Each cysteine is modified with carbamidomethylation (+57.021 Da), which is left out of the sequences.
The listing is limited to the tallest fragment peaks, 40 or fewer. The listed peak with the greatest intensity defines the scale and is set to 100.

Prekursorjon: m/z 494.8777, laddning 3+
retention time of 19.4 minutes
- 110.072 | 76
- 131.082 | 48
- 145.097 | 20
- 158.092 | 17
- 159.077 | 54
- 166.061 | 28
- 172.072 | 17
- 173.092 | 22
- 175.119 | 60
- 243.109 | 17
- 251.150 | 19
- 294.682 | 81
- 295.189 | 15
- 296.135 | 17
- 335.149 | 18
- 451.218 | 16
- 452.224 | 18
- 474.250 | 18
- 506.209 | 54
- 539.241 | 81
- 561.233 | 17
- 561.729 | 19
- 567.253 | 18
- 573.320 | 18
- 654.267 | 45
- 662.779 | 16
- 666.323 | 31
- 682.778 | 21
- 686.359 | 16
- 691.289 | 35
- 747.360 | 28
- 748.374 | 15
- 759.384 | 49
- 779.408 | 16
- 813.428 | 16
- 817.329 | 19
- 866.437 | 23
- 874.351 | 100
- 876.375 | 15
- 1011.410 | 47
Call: TGNAQHGYDGFCR, probability 99%
PTMs: only the fixed ones
Chemical formula: C61H87N21O21S
Calculated mass: 1481.6106 Da
Precursor mass error: +0.4 ppm
Bond coverage: 9 of 12
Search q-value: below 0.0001
Observed mass: 1481.611 Da
Order taken from the database: N3-Q5, G10-F11
Matched peaks:
ion	m/z
H immonium	110.07
a2	131.08
y1-NH3	158.09
b2	159.08
internal-GN	172.07
y1	175.12
internal-GNA	243.11
b6-H2O 2+	296.14
y2	335.15
y8 2+	506.21
y4	539.24
y9-H2O 2+	561.23
y9-NH3 2+	561.73
y5	654.27
y11 2+	662.78
y12-NH3 2+	682.78
y12 2+	691.29
y6	817.33
y7	874.35
y8	1011.41
Likely also present: IHGATHSLVDYNR, 3+, precursor 494.92. Ions: b2 251.15, y3 452.22, y4 567.25, y5 666.32, y6 779.41, y7 866.44

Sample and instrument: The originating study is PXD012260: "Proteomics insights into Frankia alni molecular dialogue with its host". The material is from Frankia alni ACN14a. Conditions of this sample: strain: ACN14a. Digestion was done with trypsin. The experiment used Q Exactive as its mass spectrometer.